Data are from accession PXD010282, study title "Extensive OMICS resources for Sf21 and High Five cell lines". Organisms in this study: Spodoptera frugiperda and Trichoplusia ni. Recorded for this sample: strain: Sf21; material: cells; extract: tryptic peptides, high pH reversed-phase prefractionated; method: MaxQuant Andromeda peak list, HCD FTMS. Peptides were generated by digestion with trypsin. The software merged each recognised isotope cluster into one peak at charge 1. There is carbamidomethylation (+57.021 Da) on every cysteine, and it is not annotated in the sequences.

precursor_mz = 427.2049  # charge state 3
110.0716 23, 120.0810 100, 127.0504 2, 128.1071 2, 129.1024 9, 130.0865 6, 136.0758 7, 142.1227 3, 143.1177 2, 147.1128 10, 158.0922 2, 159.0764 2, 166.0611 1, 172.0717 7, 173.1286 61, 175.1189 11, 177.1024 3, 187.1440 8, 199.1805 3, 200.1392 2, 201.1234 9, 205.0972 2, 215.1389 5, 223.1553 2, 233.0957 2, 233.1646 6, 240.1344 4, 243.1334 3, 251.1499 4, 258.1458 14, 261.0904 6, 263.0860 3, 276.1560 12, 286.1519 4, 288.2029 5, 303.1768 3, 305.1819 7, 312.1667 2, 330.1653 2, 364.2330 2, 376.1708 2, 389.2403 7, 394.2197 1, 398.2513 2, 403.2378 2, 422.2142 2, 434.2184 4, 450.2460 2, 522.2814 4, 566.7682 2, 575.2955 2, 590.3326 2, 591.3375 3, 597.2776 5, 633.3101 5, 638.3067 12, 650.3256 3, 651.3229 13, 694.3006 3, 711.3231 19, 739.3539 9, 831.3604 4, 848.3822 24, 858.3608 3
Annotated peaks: 175.12 = y1 +R, 303.18 = y2 +Q, 434.22 = y3 +M, 597.28 = y4 +Y, 711.32 = y5 +N, 848.38 = y6 +H, 566.77 = y9²⁺ +GNI, 205.10 = b2 +FG, 158.09 = y1-NH3, 286.15 = y2-NH3, 694.30 = y5-NH3, 831.36 = y6-NH3, 177.10 = a2, 172.07 = internal GN, 223.16 = internal IH-CO, 251.15 = internal IH, 422.21 = internal GNIH, 110.07 = immonium H, 120.08 = immonium F, 136.08 = immonium Y
Plausible peptides:
- FGNIHNYMQR (99%)
Modifications: none
Monoisotopic mass: 1278.5928 Da
Precursor error: +0.1 ppm
Explained intensity: 47%
Cleavages seen: 8 of 9
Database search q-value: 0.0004